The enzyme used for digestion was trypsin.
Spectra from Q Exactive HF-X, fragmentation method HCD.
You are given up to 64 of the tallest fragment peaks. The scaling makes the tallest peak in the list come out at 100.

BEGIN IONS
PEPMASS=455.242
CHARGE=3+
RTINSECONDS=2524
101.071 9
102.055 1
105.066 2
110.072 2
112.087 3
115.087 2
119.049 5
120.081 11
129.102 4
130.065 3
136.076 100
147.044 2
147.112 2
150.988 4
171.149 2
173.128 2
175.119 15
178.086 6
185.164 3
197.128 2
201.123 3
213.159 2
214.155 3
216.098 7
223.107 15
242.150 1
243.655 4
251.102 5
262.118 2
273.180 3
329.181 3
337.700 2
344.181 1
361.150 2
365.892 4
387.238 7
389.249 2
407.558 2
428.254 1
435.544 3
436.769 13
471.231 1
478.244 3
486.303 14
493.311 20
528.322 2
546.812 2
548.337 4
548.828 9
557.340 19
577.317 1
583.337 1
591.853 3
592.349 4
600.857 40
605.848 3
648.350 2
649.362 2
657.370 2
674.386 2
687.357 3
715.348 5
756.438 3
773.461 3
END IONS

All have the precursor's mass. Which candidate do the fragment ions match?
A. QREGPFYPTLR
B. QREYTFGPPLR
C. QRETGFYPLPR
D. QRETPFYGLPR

Choose A, QREGPFYPTLR. A count of matched b and y ions gives 7 for A, 1 for B, 1 for C and 1 for D.

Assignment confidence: very high, 99%
What each peak is: {"a1": 101.071, "Imm-E": 102.055, "Imm-R-NH3": 112.087, "Imm-F": 120.081, "Imm-Y": 136.076, "y1": 175.119, "y4^2": 243.655, "y3": 389.249, "b4": 471.231, "y4": 486.303, "y5": 649.362, "a6": 687.357, "b6": 715.348}